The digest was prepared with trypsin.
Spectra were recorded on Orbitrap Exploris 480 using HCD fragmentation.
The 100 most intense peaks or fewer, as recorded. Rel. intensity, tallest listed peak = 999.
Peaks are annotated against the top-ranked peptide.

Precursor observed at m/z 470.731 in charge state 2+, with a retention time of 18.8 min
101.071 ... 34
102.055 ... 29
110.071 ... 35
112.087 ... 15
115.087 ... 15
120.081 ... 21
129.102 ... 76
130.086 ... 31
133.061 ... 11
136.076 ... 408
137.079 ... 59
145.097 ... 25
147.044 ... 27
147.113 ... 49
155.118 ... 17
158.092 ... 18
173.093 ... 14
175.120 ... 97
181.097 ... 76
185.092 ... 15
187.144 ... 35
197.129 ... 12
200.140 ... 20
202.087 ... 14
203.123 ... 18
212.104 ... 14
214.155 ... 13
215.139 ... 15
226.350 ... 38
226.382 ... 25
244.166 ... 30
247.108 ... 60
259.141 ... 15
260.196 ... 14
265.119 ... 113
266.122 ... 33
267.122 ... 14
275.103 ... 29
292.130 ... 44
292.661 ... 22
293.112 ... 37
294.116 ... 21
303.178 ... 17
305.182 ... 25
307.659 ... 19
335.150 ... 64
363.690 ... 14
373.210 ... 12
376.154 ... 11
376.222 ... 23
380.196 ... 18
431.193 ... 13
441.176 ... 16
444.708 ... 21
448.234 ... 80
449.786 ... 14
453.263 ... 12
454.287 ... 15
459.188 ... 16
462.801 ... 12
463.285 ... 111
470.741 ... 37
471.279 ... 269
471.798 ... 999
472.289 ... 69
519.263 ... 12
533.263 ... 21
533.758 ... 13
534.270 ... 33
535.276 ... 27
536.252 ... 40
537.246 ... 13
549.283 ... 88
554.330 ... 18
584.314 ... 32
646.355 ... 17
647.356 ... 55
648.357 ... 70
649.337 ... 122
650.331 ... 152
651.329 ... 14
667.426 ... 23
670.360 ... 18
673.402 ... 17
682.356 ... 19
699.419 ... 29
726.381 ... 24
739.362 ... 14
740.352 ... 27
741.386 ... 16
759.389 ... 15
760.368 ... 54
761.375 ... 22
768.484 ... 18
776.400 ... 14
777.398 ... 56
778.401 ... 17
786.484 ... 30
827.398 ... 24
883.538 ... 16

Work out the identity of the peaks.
{"147.113": "y1", "305.182": "y3", "376.222": "y4", "536.252": "y5", "649.337": "y6", "777.398": "y7", "292.130": "b2", "129.102": "y1-H2O", "130.086": "y1-NH3", "200.140": "y2-H2O", "759.389": "y7-H2O", "760.368": "y7-NH3", "380.196": "y7-H2O++", "275.103": "b2-NH3", "101.071": "imm. Q", "136.076": "imm. Y", "137.079": "imm. Y 13C", "761.375": "y7-NH3 13C", "778.401": "y7 13C"}

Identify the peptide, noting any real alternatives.
YQLC(+57.02)ASAK
How sure: 99%
Other contenders: none in contention

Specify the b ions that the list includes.
b2.